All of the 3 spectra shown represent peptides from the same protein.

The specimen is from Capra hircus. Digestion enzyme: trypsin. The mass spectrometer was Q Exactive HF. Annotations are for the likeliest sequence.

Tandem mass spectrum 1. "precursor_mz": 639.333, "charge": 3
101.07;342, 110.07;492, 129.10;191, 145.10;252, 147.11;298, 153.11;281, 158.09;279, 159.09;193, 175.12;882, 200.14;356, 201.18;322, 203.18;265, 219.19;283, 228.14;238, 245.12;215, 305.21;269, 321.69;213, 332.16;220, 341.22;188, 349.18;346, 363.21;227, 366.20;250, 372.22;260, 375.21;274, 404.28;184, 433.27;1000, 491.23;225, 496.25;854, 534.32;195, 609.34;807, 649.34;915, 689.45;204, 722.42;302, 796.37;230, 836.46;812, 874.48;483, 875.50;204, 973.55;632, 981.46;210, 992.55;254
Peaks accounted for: Imm-Q at 101.07, y1-NH3 at 158.09, y1 at 175.12, NL-CO internal at 200.14, NL internal at 228.14, y2-NH3 at 245.12, y3-NH3 at 332.16, NLL internal at 341.22, y3 at 349.18, b1 at 433.27, y4 at 496.25, b2 at 534.32, y5 at 609.34, b3 at 649.34, y6 at 722.42, b4 at 796.37, y7 at 836.46, b6 at 981.46, y9 at 992.55
Peptide: [iTRAQ8plex]-QTDM[Oxidation]QGVNLLFSSR
Posterior probability: 0.99

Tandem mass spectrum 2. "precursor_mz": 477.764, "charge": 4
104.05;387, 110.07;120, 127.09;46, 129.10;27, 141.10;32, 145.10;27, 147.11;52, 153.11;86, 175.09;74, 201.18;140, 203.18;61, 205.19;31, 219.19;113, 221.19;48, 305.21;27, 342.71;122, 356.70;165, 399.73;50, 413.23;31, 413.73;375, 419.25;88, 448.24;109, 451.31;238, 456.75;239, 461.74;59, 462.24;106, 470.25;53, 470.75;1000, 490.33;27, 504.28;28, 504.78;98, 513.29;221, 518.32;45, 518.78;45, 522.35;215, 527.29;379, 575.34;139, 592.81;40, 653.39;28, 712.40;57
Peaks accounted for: Imm-M at 104.05, Imm-H at 110.07, intact tag at 305.21, b4++ at 356.70, b5++ at 413.73, b1 at 419.25, y1 at 451.31, b6-H2O++ at 461.74, b6-NH3++ at 462.24, b6++ at 470.75, a2 at 490.33, b2 at 518.32, b7-NH3++ at 518.78, y2 at 522.35, b7++ at 527.29, b3 at 575.34, b8++ at 592.81, y3 at 653.39, b4 at 712.40
Peptide: [iTRAQ8plex]-NVGHNNLMAMAK[iTRAQ8plex]
Posterior probability: 0.99

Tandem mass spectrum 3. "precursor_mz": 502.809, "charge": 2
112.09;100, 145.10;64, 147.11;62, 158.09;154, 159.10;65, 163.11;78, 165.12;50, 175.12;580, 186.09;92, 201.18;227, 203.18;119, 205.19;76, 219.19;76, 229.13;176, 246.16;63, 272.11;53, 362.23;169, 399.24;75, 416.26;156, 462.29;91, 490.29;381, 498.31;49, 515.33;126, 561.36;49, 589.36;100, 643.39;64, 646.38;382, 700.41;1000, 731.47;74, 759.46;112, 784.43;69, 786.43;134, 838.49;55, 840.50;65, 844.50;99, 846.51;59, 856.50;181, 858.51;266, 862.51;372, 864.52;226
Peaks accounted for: Imm-R-NH3 at 112.09, y1-NH3 at 158.09, y1 at 175.12, y2-NH3 at 229.13, y2 at 246.16, b1 at 362.23, y4-NH3 at 399.24, y4 at 416.26, a2 at 462.29, b2 at 490.29, y5-NH3 at 498.31, y5 at 515.33, a3 at 561.36, b3 at 589.36, y6 at 643.39, b4 at 646.38, a5 at 731.47, b5 at 759.46
Peptide: [iTRAQ8plex]-GQVGLAR
Posterior probability: 0.99

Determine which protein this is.
Uncharacterized protein (LOC102189753, A0A452FKE5).